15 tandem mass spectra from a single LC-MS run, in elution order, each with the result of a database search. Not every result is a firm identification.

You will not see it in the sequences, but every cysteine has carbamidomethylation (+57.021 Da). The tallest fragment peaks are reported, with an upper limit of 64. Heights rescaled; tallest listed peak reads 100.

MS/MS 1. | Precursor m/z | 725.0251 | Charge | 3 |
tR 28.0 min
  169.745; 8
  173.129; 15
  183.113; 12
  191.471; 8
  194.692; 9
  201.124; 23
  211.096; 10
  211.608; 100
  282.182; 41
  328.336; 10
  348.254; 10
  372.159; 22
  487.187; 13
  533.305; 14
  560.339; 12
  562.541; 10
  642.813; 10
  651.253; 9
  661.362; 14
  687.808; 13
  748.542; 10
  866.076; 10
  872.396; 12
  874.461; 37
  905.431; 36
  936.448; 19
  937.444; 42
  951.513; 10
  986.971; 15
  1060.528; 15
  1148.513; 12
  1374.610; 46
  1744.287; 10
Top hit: VTVLEKEPENEN[Deamidated]EQSGTLR
Reliability: high, 85%
Could also be: nothing close
PTMs: deamidation on N12 | Residues the ladder does not order: V1-T2, L4-E7, P8-E9, N10-E11, N12-E13, S15-R19
Identified fragments: a2 173.129; b2-H2O 183.113; b2 201.124; b3-H2O 282.182; y5 533.305; y6 661.362; y12 2+ 687.808; y15-NH3 2+ 872.396; y8 905.431; y16 2+ 937.444; y17 2+ 986.971; y10 1148.513; y12 1374.610

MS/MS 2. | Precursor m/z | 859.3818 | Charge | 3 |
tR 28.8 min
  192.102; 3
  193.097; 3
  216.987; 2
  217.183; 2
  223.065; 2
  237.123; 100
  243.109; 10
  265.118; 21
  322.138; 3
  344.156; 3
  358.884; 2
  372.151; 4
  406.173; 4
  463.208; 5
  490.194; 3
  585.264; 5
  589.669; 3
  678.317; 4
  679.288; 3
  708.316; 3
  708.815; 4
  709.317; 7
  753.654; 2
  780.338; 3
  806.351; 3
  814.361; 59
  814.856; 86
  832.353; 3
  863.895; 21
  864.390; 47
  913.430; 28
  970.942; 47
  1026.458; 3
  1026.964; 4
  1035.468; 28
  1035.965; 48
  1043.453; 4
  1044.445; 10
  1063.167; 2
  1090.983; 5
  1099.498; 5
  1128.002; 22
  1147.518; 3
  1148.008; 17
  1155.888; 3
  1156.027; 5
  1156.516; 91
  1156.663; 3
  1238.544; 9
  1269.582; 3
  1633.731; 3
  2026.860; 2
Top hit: TYGGQENVVPDRTDTYTTN[Deamidated]QCR
Reliability: high, 95%
Could also be: nothing close
PTMs: deamidation on N19 | Residues the ladder does not order: T1-Y2, N7-V8, P10-D11, R12-D14, T18-N19, Q20-R22
Identified fragments: a2 237.123; int GGQ 243.109; b2 265.118; b3 322.138; int QEN 372.151; int YGGQ 406.173; y3 463.208; b5-NH3 490.194; int PDRTD 585.264; y5 679.288; y11 2+ 708.815; y11 2+ 13C 709.317; y6 780.338; y13-NH3 2+ 806.351; y13 2+ 814.856; b8-NH3 832.353; y14 2+ 864.390; y16 2+ 970.942; y17-H2O 2+ 1026.458; y17-NH3 2+ 1026.964; y17 2+ 1035.468; y17 2+ 13C 1035.965; y8 1044.445; y18-NH3 2+ 1090.983; y18 2+ 1099.498; y19 2+ 1128.002; y20-H2O 2+ 1147.518; y20-NH3 2+ 1148.008; y20 2+ 1156.516; b15 1633.731

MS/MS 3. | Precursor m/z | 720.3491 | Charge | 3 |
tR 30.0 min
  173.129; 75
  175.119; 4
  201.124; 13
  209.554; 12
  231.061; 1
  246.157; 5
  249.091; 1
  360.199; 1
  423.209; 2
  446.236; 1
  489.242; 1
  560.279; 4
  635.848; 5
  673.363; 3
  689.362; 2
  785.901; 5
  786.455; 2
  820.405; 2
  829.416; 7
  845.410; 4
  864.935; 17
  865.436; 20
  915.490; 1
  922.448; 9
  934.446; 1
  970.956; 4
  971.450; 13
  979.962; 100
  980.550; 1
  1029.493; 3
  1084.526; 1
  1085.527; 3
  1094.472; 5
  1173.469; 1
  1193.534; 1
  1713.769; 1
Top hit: TVN[Deamidated]DASQGDRQAELINAEAR
Reliability: high, 90%
Could also be: nothing close
PTMs: deamidation on N3 | Residues the ladder does not order: Q7-D9, R10-A12, A17-E18
Identified fragments: a2 173.129; y1 175.119; b2 201.124; int N[Deamidated]D 231.061; y2 246.157; y4 446.236; y5 560.279; y11 2+ 635.848; y6 673.363; y14 2+ 785.901; y7 786.455; y15-H2O 2+ 820.405; y15 2+ 829.416; y16 2+ 864.935; y16 2+ 13C 865.436; y8 915.490; y17 2+ 922.448; y18-H2O 2+ 970.956; y18-NH3 2+ 971.450; y18 2+ 979.962; y19 2+ 1029.493

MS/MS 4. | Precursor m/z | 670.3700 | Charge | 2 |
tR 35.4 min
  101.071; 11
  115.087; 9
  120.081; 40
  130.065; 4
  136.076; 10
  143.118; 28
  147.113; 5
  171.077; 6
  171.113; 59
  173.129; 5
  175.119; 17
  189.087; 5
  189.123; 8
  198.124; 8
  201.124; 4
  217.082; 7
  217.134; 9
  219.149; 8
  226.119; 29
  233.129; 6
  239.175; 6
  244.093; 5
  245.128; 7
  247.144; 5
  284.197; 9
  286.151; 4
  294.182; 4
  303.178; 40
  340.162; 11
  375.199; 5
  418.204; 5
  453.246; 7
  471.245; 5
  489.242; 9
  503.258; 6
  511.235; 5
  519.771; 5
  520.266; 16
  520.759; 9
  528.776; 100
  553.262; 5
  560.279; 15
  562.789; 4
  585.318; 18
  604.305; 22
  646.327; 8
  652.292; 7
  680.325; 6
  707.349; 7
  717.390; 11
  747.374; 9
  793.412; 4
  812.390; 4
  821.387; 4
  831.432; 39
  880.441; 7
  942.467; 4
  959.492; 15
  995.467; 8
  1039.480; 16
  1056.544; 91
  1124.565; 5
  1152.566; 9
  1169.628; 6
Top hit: AVLPQNLTQAQ[Deamidated]R
Reliability: low, 55%
Could also be: AVLPQNLTQ[Deamidated]AQR, very low, 30%
Same sequence; the site is what is uncertain.
Identified fragments under the best match: immonium Q 101.071; a2 143.118; b2 171.113; y1 175.119; int PQ-CO 198.124; int PQ 226.119; b3 284.197; y2-H2O 286.151; int PQN 340.162; y3 375.199; int LPQN 453.246; y8-H2O 2+ 471.245; y4 503.258; y9-H2O 2+ 519.771; y9-NH3 2+ 520.266; y9 2+ 528.776; y10 2+ 585.318; y5 604.305; y6 717.390; y7 831.432; y8-NH3 942.467; y8 959.492; y9 1056.544; y10 1169.628

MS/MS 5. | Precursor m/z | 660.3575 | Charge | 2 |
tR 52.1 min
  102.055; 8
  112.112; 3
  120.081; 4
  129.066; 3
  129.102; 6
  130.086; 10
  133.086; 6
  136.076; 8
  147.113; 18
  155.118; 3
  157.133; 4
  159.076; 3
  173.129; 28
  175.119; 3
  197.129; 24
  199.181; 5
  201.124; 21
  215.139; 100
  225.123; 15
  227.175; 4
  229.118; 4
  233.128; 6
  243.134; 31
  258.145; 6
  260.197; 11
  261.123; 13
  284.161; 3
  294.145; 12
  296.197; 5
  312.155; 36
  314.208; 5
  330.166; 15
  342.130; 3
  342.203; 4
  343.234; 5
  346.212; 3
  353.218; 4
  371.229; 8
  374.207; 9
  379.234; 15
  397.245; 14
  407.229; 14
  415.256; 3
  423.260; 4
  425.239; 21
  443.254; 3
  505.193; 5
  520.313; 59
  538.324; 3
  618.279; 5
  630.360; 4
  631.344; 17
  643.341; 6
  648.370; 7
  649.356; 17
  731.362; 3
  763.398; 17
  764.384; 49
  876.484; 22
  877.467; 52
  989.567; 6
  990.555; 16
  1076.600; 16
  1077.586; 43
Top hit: ELSLLDQ[Deamidated]PYIK
Reliability: high, 85%
Could also be: nothing close
PTMs: deamidation on Q7 | Residues the ladder does not order: E1-L2
Identified fragments: a1 102.055; y1-H2O 129.102; y1-NH3 130.086; immonium Y 136.076; y1 147.113; int LS-CO 173.129; int LL-CO 199.181; int LS 201.124; a2 215.139; b2-H2O 225.123; int LL 227.175; int LD 229.118; int PY-CO 233.128; b2 243.134; y2 260.197; int PY 261.123; int LSL-H2O 296.197; b3-H2O 312.155; int LSL 314.208; b3 330.166; int DQ[Deamidated]P 342.130; int LLD 342.203; int PYI 374.207; a4 415.256; y3 423.260; b4-H2O 425.239; b4 443.254; int DQ[Deamidated]PY 505.193; y4 520.313; b5-H2O 538.324; y5 649.356; y6 764.384; y7 877.467; y8 990.555; y9 1077.586

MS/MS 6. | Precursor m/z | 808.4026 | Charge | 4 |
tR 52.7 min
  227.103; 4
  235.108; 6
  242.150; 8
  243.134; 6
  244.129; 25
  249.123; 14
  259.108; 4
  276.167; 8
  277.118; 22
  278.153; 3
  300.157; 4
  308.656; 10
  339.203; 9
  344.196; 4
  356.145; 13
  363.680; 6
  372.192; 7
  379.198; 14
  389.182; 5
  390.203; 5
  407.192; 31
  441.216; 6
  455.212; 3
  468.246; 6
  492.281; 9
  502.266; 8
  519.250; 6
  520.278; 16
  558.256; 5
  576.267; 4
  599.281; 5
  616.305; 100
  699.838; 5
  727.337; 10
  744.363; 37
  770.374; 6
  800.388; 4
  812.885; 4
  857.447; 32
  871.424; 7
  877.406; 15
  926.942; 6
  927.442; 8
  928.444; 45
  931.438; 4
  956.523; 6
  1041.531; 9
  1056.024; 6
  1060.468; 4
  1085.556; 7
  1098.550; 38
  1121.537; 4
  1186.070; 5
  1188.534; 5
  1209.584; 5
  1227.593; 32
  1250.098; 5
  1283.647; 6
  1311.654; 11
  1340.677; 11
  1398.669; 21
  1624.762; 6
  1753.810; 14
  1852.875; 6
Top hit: TAAYIPIQEMSINRVDDPEEVLQPNETR picked at isotope +2
Reliability: very high, 99%
Could also be: nothing close
PTMs: none | Residues the ladder does not order: T1-A3, S11-D17, P18-E19, N25-E26, T27-R28
Identified fragments: int PE 227.103; int AY 235.108; int IQ 242.150; b3 244.129; y2 276.167; y5 2+ 308.656; int PIQ 339.203; int PEE 356.145; y6-H2O 2+ 363.680; a4 379.198; b4-H2O 389.182; b4 407.192; int PEEV 455.212; int PIQE 468.246; a5 492.281; b5-H2O 502.266; y4 519.250; b5 520.278; y5-NH3 599.281; y5 616.305; y6-NH3 727.337; y6 744.363; y7 857.447; y22 3+ 871.424; y8 956.523; y18 2+ 1056.024; y9 1085.556; y19 2+ 1121.537; y20 2+ 1186.070; y21 2+ 1250.098; y11 1311.654

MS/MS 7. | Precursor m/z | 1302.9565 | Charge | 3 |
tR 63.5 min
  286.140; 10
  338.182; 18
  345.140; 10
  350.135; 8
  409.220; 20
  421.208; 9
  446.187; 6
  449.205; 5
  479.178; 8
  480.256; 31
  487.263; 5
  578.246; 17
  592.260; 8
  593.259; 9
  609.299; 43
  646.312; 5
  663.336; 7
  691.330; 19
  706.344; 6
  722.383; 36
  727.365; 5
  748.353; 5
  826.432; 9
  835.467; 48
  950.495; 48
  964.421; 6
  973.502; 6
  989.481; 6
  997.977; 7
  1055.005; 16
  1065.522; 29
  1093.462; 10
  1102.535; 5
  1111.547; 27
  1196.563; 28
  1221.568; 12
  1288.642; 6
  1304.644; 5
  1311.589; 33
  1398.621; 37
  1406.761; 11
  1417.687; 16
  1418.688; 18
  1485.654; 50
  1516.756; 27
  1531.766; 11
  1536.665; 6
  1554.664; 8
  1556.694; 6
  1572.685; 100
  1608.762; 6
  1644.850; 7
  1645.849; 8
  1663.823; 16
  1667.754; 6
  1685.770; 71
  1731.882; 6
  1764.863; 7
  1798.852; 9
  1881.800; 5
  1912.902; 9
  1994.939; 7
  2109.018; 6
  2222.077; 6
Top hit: VEGYEIGSEEKPVVFTTENILSSSDMDN[Deamidated]LIEAAYR
Reliability: very high, 99%
Could also be: nothing close
PTMs: deamidation on N28 | Residues the ladder does not order: V1-G3, S8-E9, P12-V13, T17-E18, Y34-R35
Identified fragments: b3 286.140; y2 338.182; int TEN 345.140; int EGY 350.135; y3 409.220; a4 421.208; int TTEN 446.187; b4 449.205; int EGYE 479.178; y4 480.256; b5 578.246; y5 609.299; a6 663.336; b6 691.330; y6 722.383; b7 748.353; y7 835.467; y8 950.495; b9 964.421; b18 2+ 997.977; b19 2+ 1055.005; y9 1065.522; b10 1093.462; b20-H2O 2+ 1102.535; b20 2+ 1111.547; y10 1196.563; b11 1221.568; y11 1311.589; y12 1398.621; b13 1417.687; b13 13C 1418.688; y13 1485.654; b14 1516.756; y14-H2O 1554.664; y14 1572.685; y29 2+ 1608.762; b15 1663.823; y15-H2O 1667.754; y15 1685.770; b16 1764.863; y16 1798.852; y17 1912.902; b19 2109.018; b20 2222.077

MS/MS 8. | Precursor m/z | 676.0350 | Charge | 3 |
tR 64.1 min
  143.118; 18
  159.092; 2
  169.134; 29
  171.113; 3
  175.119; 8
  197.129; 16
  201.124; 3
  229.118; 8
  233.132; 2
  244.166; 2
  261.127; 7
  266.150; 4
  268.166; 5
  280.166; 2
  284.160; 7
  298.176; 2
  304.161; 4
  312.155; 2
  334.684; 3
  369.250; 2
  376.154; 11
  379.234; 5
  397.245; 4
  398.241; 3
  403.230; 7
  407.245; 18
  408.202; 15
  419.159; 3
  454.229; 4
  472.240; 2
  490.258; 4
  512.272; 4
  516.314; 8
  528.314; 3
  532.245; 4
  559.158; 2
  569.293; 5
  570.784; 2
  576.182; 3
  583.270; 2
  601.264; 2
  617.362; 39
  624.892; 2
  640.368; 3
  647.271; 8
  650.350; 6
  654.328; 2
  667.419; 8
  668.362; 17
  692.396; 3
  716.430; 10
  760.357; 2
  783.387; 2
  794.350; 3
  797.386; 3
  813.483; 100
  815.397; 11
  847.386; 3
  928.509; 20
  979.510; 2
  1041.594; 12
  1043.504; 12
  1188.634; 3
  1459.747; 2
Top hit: GIPVSLN[Deamidated]GVM[Oxidation]LDPVTLVER
Reliability: high, 90%
Could also be: nothing close
PTMs: deamidation on N7 and oxidation on M10 | Residues the ladder does not order: G1-I2, V4-L6, N7-V9
Identified fragments: a2 143.118; int PV-CO 169.134; b2 171.113; y1 175.119; int PV 197.129; int SL 201.124; int LN[Deamidated] 229.118; int M[Oxidation]L-CO 233.132; int M[Oxidation]L 261.127; int PVS-H2O 266.150; b3 268.166; int PVT-H2O 280.166; int PVS 284.160; int PVT 298.176; y2 304.161; int DPV 312.155; int M[Oxidation]LD 376.154; int IPVS 397.245; y7-H2O 2+ 398.241; y3 403.230; y7 2+ 407.245; int N[Deamidated]GVM[Oxidation] 419.159; int PVSLN[Deamidated] 512.272; y4 516.314; int PVSLN[Deamidated]G 569.293; y5 617.362; y6 716.430; y7 813.483; y8 928.509; y9 1041.594; y10 1188.634; y13 1459.747

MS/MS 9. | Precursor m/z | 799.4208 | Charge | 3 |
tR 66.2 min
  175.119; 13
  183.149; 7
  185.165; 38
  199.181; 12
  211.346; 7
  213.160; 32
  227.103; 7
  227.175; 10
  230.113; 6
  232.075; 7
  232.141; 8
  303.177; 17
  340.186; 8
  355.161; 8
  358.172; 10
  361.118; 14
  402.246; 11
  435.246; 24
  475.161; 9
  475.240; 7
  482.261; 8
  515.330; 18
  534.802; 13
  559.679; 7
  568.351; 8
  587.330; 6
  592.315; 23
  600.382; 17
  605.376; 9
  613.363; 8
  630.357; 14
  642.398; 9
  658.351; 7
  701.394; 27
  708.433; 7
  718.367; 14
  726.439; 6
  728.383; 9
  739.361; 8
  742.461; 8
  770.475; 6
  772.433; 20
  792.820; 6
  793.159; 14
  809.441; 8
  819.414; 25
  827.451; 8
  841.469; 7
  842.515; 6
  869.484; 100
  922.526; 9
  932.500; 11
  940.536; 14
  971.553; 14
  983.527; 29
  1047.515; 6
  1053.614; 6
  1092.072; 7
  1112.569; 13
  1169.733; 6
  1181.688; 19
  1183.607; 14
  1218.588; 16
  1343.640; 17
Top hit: LVLDN[Deamidated]GITLICAENPAADLVAGR
Reliability: high, 90%
Could also be: nothing close
PTMs: deamidation on N5 | Residues the ladder does not order: L1-V2, L3-T8
Identified fragments: y1 175.119; a2 185.165; int LI-CO 199.181; b2 213.160; int LI 227.175; int CA 232.075; y2 232.141; y3 303.177; int PAAD 355.161; int CAE 361.118; y4 402.246; y9 2+ 435.246; int CAEN 475.161; y5 515.330; y6 630.357; y7 701.394; y8 772.433; b8-H2O 809.441; b8 827.451; y9 869.484; b9-H2O 922.526; b9 940.536; y10 983.527; b10 1053.614; y11 1112.569; y12 1183.607; y13 1343.640

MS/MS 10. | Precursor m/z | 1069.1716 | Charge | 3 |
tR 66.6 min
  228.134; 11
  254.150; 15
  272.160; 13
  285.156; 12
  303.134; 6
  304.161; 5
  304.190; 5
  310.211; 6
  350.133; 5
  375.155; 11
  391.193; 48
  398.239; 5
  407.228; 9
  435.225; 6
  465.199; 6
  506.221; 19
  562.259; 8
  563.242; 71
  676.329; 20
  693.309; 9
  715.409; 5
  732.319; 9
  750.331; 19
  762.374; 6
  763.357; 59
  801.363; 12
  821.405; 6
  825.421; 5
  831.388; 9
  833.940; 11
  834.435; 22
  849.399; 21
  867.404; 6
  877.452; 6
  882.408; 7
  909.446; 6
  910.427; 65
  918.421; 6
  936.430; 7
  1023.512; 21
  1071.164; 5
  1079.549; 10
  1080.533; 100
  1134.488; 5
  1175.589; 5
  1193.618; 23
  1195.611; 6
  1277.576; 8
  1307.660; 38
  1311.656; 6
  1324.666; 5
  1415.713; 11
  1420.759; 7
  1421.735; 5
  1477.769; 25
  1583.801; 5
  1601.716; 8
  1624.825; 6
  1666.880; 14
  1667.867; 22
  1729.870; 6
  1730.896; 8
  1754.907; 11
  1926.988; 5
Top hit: VTAYEEGVSSESGGNNFGLNLGLFSIGN[Deamidated]SER
Reliability: very high, 99%
Could also be: nothing close
PTMs: deamidation on N28 | Residues the ladder does not order: V1-A3, S10-N16, G18-L19, E30-R31
Identified fragments: int LN 228.134; b3-H2O 254.150; b3 272.160; int GLN 285.156; y2 304.161; y3 391.193; int GLNL 398.239; a4 407.228; b4 435.225; int TAYE 465.199; y4 506.221; y5 563.242; y6 676.329; b6 693.309; b7-H2O 732.319; b7 750.331; y7 763.357; a8 821.405; b8-H2O 831.388; b8 849.399; y8 910.427; b9-H2O 918.421; b9 936.430; y9 1023.512; y10 1080.533; b11-H2O 1134.488; y11 1193.618; y12 1307.660; y14 1477.769; y15 1624.825

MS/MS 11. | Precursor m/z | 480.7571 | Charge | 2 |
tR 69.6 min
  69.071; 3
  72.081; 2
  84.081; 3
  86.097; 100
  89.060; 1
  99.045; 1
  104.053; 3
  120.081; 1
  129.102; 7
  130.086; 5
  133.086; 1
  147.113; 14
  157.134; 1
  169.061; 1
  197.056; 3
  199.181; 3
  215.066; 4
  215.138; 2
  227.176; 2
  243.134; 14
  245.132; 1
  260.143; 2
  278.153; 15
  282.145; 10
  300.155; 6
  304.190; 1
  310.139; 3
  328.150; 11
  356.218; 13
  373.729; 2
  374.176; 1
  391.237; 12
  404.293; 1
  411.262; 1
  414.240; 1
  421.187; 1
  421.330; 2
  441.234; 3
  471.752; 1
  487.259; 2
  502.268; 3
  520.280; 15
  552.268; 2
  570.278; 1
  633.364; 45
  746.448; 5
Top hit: [Formyl]-DAILELMK
Reliability: moderate, 80%
Could also be: nothing close
Identified fragments: immonium K-NH3 84.081; immonium L/I 86.097; immonium M 104.053; y1-H2O 129.102; y1-NH3 130.086; y1 147.113; b2-H2O 197.056; int IL-CO 199.181; b2 215.066; int LE-CO 215.138; int IL 227.176; int LE 243.134; int LM 245.132; y2-H2O 260.143; y2 278.153; a3 300.155; b3-H2O 310.139; b3 328.150; int ILE 356.218; y6 2+ 373.729; int ELM 374.176; y3 391.237; b4 441.234; p-H2O 2+ 471.752; int LELM 487.259; y4-H2O 502.268; y4 520.280; b5-H2O 552.268; b5 570.278; y5 633.364; y6 746.448

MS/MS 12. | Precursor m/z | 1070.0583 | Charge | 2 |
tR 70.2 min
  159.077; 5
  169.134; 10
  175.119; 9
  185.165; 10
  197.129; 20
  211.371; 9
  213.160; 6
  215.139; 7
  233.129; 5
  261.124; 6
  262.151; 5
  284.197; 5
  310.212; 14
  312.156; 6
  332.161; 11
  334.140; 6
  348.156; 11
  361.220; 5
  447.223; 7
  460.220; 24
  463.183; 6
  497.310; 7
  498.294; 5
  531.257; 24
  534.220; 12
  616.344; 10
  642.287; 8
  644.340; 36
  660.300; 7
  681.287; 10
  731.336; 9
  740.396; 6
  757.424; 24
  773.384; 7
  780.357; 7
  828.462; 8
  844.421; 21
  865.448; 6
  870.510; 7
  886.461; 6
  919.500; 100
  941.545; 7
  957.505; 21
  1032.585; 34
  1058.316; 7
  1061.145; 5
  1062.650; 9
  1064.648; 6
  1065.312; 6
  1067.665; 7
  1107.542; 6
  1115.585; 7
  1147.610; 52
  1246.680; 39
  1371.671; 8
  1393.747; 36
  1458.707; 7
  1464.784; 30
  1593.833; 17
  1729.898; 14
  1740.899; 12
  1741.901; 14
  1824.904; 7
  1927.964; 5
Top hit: IVN[Deamidated]AFEAFVDIPGYAAVVSR
Reliability: high, 95%
Could also be: nothing close
PTMs: deamidation on N3 | Residues the ladder does not order: I1-V2, N3-A4, P12-V17
Identified fragments: y1 175.119; a2 185.165; b2 213.160; y2 262.151; int N[Deamidated]AF 334.140; int AFE 348.156; y3 361.220; int EAFV 447.223; int PGYAA 460.220; int N[Deamidated]AFE 463.183; y9 919.500; y10 1032.585; b10 1107.542; y11 1147.610; y12 1246.680; y13 1393.747; y14 1464.784; y15 1593.833; y16 1740.899; y16 13C 1741.901

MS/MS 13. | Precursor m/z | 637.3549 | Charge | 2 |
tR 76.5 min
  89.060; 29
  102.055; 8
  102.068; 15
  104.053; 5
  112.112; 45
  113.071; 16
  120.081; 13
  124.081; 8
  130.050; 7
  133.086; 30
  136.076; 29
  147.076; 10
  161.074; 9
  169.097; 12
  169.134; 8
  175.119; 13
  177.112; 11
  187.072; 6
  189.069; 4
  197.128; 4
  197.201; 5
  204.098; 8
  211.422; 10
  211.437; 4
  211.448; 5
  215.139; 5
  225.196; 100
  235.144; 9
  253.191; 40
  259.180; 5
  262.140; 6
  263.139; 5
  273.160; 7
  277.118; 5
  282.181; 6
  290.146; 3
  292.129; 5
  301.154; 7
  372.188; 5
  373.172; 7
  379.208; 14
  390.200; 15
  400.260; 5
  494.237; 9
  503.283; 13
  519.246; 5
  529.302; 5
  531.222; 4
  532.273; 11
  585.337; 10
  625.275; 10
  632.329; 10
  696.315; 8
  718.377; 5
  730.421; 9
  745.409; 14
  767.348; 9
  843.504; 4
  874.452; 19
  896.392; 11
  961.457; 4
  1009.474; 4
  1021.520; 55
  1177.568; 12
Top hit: [Delta:H(2)C(2)]-LLFELELQDK
Reliability: moderate, 80%
Could also be: nothing close
Identified fragments: immonium E 102.055; a1 112.112; immonium F 120.081; a2 225.196; b2 253.191; y2 262.140; int FE 277.118; y3-H2O 372.188; y3-NH3 373.172; y3 390.200; b3 400.260; y4 503.283; int FELE 519.246; b4 529.302; y5 632.329; y6 745.409; y7 874.452; y8 1021.520

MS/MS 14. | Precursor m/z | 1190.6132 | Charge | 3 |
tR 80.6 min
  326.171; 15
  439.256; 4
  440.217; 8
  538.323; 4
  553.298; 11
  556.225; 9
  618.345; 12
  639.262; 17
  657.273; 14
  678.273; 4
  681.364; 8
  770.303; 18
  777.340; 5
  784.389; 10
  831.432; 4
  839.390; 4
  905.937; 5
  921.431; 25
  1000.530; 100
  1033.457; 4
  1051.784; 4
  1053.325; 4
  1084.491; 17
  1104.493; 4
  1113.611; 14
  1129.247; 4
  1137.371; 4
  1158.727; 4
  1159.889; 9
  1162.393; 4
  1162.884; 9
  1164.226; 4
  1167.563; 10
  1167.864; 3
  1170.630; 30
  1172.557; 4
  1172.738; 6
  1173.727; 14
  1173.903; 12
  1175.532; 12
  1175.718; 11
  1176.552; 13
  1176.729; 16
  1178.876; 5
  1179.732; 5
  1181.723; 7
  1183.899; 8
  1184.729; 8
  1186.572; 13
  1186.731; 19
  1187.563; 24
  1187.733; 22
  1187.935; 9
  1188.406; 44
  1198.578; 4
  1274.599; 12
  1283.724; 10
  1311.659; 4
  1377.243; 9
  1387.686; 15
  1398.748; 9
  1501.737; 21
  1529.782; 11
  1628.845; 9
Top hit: VDN[Deamidated]GYGAVQQAAVLNPDLIVMDIGLPGLDGIEATK picked at isotope +2
Reliability: high, 90%
Could also be: nothing close
PTMs: deamidation on N3 | Residues the ladder does not order: V1-A7, P16-I19, P26-D29, G30-K35
Identified fragments: int PDL 326.171; int PDLI 439.256; int LNPD 440.217; int PDLIV 538.323; int PGLDGI 553.298; y6 618.345; b7 678.273; b8 777.340; y10 1000.530; b10 1033.457; b11 1104.493; y11 1113.611; y12 1170.630; b12 1175.532; b13 1274.599; y13 1283.724; b14 1387.686; y14 1398.748; b15 1501.737; y15 1529.782; y16 1628.845

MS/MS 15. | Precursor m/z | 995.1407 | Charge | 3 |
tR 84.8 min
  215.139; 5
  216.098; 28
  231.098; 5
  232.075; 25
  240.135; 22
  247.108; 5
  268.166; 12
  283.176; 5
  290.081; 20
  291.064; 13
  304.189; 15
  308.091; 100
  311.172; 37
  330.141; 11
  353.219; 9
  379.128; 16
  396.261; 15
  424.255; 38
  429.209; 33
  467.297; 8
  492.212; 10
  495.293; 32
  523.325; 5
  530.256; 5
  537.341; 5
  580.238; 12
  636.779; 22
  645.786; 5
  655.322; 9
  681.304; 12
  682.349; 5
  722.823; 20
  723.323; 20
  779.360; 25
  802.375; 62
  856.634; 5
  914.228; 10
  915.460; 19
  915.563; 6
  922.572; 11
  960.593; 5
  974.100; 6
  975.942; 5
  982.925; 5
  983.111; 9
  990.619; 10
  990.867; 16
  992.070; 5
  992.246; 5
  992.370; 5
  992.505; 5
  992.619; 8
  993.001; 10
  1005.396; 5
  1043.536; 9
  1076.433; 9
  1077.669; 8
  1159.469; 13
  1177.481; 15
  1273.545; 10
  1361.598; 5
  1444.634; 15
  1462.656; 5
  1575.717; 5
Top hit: NTNVTDNDMATLATLYTEVLPAAALACE picked at isotope +1
Reliability: very high, 99%
Could also be: nothing close
PTMs: only the fixed ones | Residues the ladder does not order: N1-T2, D6-M9, L12-A13, L15-V19, P21-A24, C27-E28
Identified fragments: int TL 215.139; b2 216.098; int TE 231.098; int AC 232.075; int PAA 240.135; y2-H2O 290.081; y2 308.091; int PAAA 311.172; b3 330.141; int LPAA 353.219; y3 379.128; int PAAAL 424.255; b4 429.209; y4 492.212; int PAAALA 495.293; b5 530.256; y8 802.375; y9 915.460; b9 1005.396; b10 1076.433; b11-H2O 1159.469; b11 1177.481; b12-NH3 1273.545; b13 1361.598; b14-H2O 1444.634; b14 1462.656

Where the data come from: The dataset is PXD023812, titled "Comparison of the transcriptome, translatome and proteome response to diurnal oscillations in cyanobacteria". Material from Synechocystis sp. PCC 6803 substr. GT-I was analysed. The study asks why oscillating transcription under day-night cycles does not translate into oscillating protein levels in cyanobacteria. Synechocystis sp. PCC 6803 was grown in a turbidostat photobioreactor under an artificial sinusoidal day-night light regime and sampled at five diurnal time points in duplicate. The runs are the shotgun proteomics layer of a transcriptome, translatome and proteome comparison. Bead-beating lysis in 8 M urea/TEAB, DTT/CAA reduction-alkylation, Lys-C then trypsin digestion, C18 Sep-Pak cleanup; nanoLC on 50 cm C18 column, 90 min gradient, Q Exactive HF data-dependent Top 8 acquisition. Experimental condition: strain: PCC 6803 substrain GT-I; material: cells; medium: BG-11; setting: turbidostat photobioreactor, artificial day-night light regime, 7% CO2. Proteins were subjected to digestion with trypsin. Precursors were fragmented using HCD; instrument: Q Exactive HF.